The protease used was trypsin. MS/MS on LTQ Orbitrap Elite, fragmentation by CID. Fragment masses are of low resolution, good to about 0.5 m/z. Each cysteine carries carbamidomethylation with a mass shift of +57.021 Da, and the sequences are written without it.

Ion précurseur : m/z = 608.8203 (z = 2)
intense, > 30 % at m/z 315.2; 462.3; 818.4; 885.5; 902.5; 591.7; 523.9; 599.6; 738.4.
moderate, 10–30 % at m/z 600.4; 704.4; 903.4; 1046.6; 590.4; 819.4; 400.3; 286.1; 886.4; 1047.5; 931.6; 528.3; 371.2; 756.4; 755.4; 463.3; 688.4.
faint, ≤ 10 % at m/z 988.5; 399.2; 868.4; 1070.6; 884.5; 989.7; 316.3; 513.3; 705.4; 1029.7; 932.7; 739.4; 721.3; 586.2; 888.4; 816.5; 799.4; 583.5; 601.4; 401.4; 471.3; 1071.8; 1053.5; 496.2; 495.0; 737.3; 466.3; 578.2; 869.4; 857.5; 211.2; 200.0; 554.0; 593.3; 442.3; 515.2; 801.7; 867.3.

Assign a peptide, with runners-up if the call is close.
GIDLNNQFPAK (confidence 99%)

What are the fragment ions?
* 286.1 = b3
* 315.2 = y3
* 399.2 = b4
* 462.3 = y4
* 463.3 = y4 13C
* 466.3 = y8^2+
* 496.2 = b5-NH3
* 513.3 = b5
* 523.9 = y9^2+
* 590.4 = y5
* 599.6 = prec-H2O^2+
* 704.4 = y6
* 705.4 = y6 13C
* 737.3 = b7-H2O
* 738.4 = b7-NH3
* 739.4 = b7-NH3 13C
* 755.4 = b7
* 818.4 = y7
* 819.4 = y7 13C
* 884.5 = b8-H2O
* 885.5 = b8-NH3
* 886.4 = b8-NH3 13C
* 902.5 = b8
* 903.4 = b8 13C
* 931.6 = y8
* 932.7 = y8 13C
* 1046.6 = y9
* 1047.5 = y9 13C
* 1053.5 = b10-NH3
* 1070.6 = b10

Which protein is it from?
G-D-glutamyl-meso-diaminopimelate peptidase (HNR31_000222, A0A7V9Z3T7), residues 238 to 248.

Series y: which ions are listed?
y3, y4, y5, y6, y7, y8 and y9.